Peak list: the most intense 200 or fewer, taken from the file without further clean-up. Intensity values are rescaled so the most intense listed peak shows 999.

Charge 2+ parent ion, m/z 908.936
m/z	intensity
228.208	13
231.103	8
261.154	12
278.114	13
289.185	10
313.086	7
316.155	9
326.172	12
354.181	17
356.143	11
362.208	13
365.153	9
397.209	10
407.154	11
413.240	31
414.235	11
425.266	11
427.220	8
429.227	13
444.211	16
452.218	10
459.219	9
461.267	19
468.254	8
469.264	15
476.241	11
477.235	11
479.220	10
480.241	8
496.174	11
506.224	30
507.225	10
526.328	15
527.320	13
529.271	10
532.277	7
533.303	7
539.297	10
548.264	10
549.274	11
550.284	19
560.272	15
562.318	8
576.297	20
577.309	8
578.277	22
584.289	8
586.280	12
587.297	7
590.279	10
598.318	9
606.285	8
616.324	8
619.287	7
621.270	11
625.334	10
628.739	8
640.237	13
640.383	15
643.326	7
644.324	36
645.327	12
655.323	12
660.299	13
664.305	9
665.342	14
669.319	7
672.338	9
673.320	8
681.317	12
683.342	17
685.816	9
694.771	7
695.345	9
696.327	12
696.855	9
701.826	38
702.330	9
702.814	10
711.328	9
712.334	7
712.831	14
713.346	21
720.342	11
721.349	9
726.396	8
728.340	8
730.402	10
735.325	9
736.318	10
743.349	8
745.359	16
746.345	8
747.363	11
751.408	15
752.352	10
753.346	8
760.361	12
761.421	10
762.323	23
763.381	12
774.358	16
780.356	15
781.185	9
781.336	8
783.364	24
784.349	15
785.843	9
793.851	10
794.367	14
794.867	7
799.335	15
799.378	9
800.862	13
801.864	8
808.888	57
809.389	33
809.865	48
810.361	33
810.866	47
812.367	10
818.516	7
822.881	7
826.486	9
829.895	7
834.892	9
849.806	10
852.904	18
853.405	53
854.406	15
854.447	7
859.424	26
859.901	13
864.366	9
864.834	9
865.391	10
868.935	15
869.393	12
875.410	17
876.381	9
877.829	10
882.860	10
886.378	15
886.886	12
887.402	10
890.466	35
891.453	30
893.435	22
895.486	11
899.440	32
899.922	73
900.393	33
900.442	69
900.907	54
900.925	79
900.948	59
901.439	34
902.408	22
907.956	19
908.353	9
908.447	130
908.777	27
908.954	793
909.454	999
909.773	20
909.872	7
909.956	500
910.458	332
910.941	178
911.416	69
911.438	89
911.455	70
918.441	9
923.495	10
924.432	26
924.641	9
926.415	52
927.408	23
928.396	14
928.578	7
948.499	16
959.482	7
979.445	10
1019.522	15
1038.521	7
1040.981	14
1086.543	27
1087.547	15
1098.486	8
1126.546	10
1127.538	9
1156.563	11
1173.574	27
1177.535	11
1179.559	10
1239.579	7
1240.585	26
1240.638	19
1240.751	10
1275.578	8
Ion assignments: 413.240: b4, 459.219: y4-18, 477.235: y4, 548.264: y5, 576.297: b5, 672.338: b6-18, 673.320: b6-17, 711.328: y6, 712.334: y6 isotope, 760.361: b7-17, 780.356: y7-18, 781.336: y7-17, 793.851: y15-17^2+, 869.393: y8, 890.466: b8, 899.440: precursor-18^2+, 899.922: precursor-17^2+, 926.415: y9, 1126.546: y11, 1240.585: y12
Interpretation: IVEAYNSIGASYANTDK via the M+1 peak [30%]; or IVEAYN(+0.98)SIGASYANTDK [5%]; or none of these [65%]
Deamidation and a 13C precursor both add about 1 Da.

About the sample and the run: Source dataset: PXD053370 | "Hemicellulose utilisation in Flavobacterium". The sample was taken from Flavobacterium sp. F52. Conditions of this sample: material: whole cells; medium: minimal A medium with glucose. The protease used was trypsin. Run on Orbitrap Fusion.